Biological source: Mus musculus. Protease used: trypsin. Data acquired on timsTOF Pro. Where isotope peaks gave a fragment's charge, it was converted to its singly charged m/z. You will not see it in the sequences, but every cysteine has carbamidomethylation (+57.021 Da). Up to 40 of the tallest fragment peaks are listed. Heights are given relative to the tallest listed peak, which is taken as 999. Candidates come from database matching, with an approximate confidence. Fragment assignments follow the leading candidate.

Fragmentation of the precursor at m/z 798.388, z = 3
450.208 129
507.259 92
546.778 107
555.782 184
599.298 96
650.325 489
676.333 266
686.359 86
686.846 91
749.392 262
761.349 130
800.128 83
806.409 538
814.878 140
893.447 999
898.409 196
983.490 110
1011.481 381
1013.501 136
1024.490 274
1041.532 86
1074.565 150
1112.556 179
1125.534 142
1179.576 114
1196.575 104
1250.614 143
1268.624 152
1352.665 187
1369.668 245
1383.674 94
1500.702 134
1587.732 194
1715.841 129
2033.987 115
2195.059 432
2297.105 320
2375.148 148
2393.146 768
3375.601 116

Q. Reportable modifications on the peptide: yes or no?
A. No, nothing to report.

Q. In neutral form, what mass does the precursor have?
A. 2392.142 Da; that is (m/z − 1.00728) times 3.

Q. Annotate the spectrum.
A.
ion	m/z
y8	893.447
precursor	2393.146
y7	806.409
y5	650.325
y20	2195.059
b9	1011.481
y9	1024.490
b13-H2O^2	676.333
y6	749.392
b13	1369.668
b8	898.409
b15	1587.732
b13-NH3	1352.665
b10^2	555.782
b12	1268.624
b12-H2O	1250.614
y10	1125.534
b14	1500.702
b7	761.349
b11-H2O	1179.576
a9	983.490
b10-H2O^2	546.778
y11	1196.575
b11^2	599.298

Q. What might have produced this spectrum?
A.
1. PTYGDLNHLVSATMSGVTTCLR, high

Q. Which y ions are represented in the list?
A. y5, y6, y7, y8, y9, y10, y11 and y20.

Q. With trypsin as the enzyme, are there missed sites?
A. Count: 0.